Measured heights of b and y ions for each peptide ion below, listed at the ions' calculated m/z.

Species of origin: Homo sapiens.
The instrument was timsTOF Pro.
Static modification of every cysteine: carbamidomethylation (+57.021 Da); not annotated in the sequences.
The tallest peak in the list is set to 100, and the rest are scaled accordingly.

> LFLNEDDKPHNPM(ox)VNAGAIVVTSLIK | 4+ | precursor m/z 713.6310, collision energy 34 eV
m/z 260.197 (20)[y2]  m/z 261.160 (60)[b2]  m/z 330.718 (38)[y6^2+]  m/z 373.281 (16)[y3]  m/z 374.244 (28)[b3]  m/z 380.252 (54)[y7^2+]  m/z 460.313 (32)[y4]  m/z 488.287 (17)[b4]  m/z 561.361 (34)[y5]  m/z 605.299 (22)[b10^2+]
m/z 617.329 (22)[b5]  m/z 660.429 (57)[y6]  m/z 662.320 (29)[b11^2+]  m/z 732.356 (15)[b6]  m/z 759.497 (100)[y7]  m/z 784.364 (28)[b13^2+]  m/z 833.898 (19)[b14^2+]  m/z 847.383 (19)[b7]  m/z 872.582 (17)[y8]  m/z 890.920 (23)[b15^2+]
m/z 926.438 (36)[b16^2+]  m/z 939.019 (34)[y18^2+]  m/z 943.619 (7)[y9]  m/z 954.949 (16)[b17^2+]  m/z 975.478 (21)[b8]  m/z 990.468 (35)[b18^2+]  m/z 1000.640 (25)[y10]  m/z 1047.010 (36)[b19^2+]  m/z 1071.677 (14)[y11]  m/z 1096.544 (19)[b20^2+]

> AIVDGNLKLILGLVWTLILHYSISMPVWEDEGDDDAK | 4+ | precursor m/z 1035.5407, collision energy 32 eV
m/z 604.374 (100)[b12^2+]  m/z 688.286 (74)[y12^2+]  m/z 710.450 (84)[b14^2+]  m/z 797.322 (79)[y14^2+]  m/z 853.864 (67)[y15^2+]  m/z 864.322 (40)[y8]  m/z 910.556 (68)[b17^2+]  m/z 1179.444 (17)[y10]

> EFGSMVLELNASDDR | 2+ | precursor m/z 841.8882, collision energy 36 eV
m/z 290.146 (47)[y2]  m/z 334.140 (100)[b3]  m/z 552.212 (25)[b5]  m/z 563.242 (92)[y5]  m/z 651.281 (22)[b6]  m/z 677.285 (68)[y6]  m/z 764.365 (64)[b7]  m/z 790.369 (6)[y7]  m/z 919.412 (35)[y8]  m/z 1032.496 (30)[y9]
m/z 1278.604 (44)[b12]

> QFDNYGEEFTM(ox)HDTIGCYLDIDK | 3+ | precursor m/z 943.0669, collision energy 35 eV
m/z 262.140 (100)[y2]  m/z 603.335 (63)[y5]  m/z 668.267 (45)[b5]  m/z 725.338 (66)[y12^2+]  m/z 766.398 (76)[y6]  m/z 922.913 (63)[y15^2+]  m/z 987.435 (59)[y16^2+]  m/z 1080.467 (32)[y18^2+]  m/z 1161.998 (54)[y19^2+]  m/z 1169.475 (89)[b19^2+]

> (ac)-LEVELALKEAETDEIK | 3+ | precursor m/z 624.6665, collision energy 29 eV
m/z 504.266 (62)[y4]  m/z 534.303 (53)[b9^2+]  m/z 588.311 (86)[y10^2+]  m/z 626.340 (100)[b5]  m/z 680.372 (38)[y12^2+]  m/z 805.394 (47)[y7]  m/z 1062.531 (57)[y9]

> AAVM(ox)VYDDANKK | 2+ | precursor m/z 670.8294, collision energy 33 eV
m/z 242.150 (100)[b3]  m/z 275.208 (69)[y2]  m/z 389.185 (86)[b4]  m/z 389.251 (71)[y3]  m/z 460.288 (58)[y4]  m/z 488.254 (87)[b5]  m/z 651.317 (51)[b6]  m/z 690.342 (56)[y6]  m/z 853.405 (32)[y7]  m/z 881.371 (23)[b8]
m/z 952.473 (51)[y8]  m/z 1099.509 (43)[y9]

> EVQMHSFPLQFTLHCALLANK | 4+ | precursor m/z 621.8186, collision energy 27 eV
m/z 332.193 (30)[y3]  m/z 430.192 (100)[b7^2+]  m/z 445.277 (48)[y4]  m/z 463.747 (75)[y8^2+]  m/z 478.718 (30)[b8^2+]  m/z 520.289 (26)[y9^2+]  m/z 570.813 (75)[y10^2+]  m/z 644.348 (61)[y11^2+]  m/z 708.377 (59)[y12^2+]  m/z 813.445 (44)[y14^2+]
m/z 886.979 (12)[y15^2+]  m/z 1197.572 (37)[b10]

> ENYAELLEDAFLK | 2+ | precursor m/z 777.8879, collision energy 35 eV
m/z 244.093 (100)[b2]  m/z 260.197 (44)[y2]  m/z 407.156 (45)[b3]  m/z 407.265 (49)[y3]  m/z 478.193 (53)[b4]  m/z 478.302 (14)[y4]  m/z 593.329 (49)[y5]  m/z 607.236 (56)[b5]  m/z 720.320 (53)[b6]  m/z 722.372 (35)[y6]
m/z 833.404 (44)[b7]  m/z 835.456 (47)[y7]  m/z 948.540 (23)[y8]  m/z 962.447 (56)[b8]  m/z 1077.583 (32)[y9]  m/z 1148.511 (23)[b10]  m/z 1148.620 (20)[y10]  m/z 1311.683 (12)[y11]